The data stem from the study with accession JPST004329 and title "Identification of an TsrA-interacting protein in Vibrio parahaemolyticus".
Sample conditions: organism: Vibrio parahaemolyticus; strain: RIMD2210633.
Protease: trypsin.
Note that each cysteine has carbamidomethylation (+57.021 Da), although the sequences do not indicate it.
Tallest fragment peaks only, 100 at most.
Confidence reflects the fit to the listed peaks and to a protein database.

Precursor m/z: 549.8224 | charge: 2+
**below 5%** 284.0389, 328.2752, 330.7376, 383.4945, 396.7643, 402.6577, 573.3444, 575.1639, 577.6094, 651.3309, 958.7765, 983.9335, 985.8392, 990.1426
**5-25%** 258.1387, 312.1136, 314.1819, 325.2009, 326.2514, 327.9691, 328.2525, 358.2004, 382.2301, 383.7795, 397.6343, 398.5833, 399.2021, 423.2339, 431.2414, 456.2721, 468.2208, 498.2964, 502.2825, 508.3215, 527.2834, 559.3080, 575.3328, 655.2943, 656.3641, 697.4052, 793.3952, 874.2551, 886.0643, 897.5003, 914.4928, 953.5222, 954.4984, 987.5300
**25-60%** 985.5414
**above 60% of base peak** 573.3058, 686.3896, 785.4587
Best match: LAEVLAAANAR
Est. probability: 0.99
Formula: C47H83N15O15 | Calculated monoisotopic mass: 1097.6193 Da | Matched intensity: 49% | Bonds covered: 7 of 10 | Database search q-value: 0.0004 | Stretches of unproven order: A8-R11
Fragment ions:
y4: 431.24
y5: 502.28
y6: 573.31
y7: 686.39
y8: 785.46
y9: 914.49
y10: 985.54
b5-H2O: 508.32